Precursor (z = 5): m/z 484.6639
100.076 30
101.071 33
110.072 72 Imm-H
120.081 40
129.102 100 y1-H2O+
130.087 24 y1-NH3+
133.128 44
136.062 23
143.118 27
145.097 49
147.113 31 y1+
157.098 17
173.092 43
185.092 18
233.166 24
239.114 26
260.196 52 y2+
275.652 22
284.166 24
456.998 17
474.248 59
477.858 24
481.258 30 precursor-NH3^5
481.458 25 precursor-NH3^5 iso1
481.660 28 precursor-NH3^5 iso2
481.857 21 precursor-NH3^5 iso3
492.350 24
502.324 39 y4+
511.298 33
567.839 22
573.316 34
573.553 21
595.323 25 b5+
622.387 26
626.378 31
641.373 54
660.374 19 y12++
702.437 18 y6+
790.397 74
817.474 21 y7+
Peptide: KIDTHPSPSHSSTVKDSLIELK
How sure: high
PTMs: none
Cleavages seen: 7 of 21
From protein: THO complex subunit 2 (THOC2, Q8NI27)
Protein positions: 1411-1432
Species: Homo sapiens

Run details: Sample origin: Homo sapiens. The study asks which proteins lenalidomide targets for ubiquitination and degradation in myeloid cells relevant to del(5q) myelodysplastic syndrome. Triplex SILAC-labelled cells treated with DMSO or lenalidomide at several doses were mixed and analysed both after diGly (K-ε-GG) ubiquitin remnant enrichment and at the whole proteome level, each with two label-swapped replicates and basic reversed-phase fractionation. Proteolysis: trypsin. Which fragmentation method? HCD.